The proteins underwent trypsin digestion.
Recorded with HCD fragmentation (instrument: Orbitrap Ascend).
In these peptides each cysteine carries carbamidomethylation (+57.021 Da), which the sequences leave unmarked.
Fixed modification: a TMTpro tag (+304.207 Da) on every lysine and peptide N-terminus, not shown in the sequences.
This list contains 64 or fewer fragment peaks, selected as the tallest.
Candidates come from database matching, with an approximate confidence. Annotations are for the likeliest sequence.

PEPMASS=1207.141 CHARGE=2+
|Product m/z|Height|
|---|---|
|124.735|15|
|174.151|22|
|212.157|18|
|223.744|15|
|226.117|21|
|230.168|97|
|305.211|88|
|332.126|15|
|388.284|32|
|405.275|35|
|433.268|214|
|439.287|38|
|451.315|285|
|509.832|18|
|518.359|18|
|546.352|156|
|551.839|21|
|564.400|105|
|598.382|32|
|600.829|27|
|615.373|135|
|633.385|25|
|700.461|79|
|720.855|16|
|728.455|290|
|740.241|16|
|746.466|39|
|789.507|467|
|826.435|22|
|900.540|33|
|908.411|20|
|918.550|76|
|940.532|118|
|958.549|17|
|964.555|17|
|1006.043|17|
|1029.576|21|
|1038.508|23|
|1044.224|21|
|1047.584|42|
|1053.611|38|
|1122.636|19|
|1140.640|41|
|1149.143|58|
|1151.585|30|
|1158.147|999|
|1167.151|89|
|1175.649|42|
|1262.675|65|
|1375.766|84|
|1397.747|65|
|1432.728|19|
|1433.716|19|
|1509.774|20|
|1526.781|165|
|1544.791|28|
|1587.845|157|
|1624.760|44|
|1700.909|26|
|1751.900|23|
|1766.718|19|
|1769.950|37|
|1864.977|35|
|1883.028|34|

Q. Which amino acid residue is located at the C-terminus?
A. Residue: lysine (K).

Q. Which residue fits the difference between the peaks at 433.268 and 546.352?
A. It works out to 113.084, which fits leucine or isoleucine (L/I) (residue mass 113.084).

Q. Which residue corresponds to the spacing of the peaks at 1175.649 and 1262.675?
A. The step is 87.026; serine (S) has residue mass 87.032 and matches it.

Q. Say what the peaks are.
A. y1 at 451.315; y2 at 564.400; y4 at 789.507; y5 at 918.550; y6 at 1047.584; y7 at 1175.649; y8 at 1262.675; y9 at 1375.766; y11 at 1587.845; y12 at 1700.909; b1 at 433.268; b2 at 546.352; b4 at 826.435; b6 at 1038.508; b7 at 1151.585; b11 at 1624.760; y5-H2O at 900.540; y6-H2O at 1029.576; y13-H3PO4 at 1769.950; y14-H3PO4 at 1883.028; b3-H3PO4 at 615.373; b4-H3PO4 at 728.455; b6-H3PO4 at 940.532; b7-H3PO4 at 1053.611; b8-H3PO4 at 1140.640; b10-H3PO4 at 1397.747; b11-H3PO4 at 1526.781; b13-H3PO4 at 1751.900; b14-H3PO4 at 1864.977; a1 at 405.275; a2 at 518.359; precursor-H3PO4^2 at 1158.147; PQ internal at 226.117; tag ion at 305.211

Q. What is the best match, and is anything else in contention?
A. QIS[Phospho]LPDLSQEEPQLK [99%]

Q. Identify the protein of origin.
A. Mitochondrial fission regulator 1 (MTFR1, Q15390, Homo sapiens), residues 117 to 131.